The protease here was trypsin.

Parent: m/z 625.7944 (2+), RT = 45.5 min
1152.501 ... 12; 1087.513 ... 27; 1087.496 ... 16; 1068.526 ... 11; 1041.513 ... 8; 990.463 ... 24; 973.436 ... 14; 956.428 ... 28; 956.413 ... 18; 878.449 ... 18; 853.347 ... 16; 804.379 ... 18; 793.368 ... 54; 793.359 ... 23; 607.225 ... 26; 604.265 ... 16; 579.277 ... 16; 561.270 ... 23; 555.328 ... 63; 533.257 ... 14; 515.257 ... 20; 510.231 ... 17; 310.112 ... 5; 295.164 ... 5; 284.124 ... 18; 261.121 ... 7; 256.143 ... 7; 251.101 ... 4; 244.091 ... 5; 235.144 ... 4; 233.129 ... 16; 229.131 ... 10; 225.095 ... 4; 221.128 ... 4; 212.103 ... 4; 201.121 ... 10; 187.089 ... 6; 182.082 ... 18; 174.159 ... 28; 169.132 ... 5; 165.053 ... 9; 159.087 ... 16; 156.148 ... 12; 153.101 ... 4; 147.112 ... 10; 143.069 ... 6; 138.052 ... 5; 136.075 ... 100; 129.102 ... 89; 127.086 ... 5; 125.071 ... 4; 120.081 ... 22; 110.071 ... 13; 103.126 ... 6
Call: YPWLSHGDLY (prob. 99%)
Modifications: none | Elemental formula: C61H79N13O16 | Precursor error: -2.0 ppm | Explained intensity: 29% | Backbone bonds with an ion: 6 of 9 | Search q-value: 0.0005 | Precursor neutral mass: 1249.574 Da | Specificity: one end was not made by the enzyme | Residues the ladder does not order: L4-S5, H6-D8
Labelled peaks: 182.082 [y1]; 295.164 [y2]; 604.265 [y5]; 804.379 [y7]; 990.463 [y8]; 1087.513 [y9]; 261.121 [b2]; 956.428 [b8]; 233.129 [a2]; 310.112 [int(HGD)]; 110.071 [imm. H]; 136.075 [imm. Y]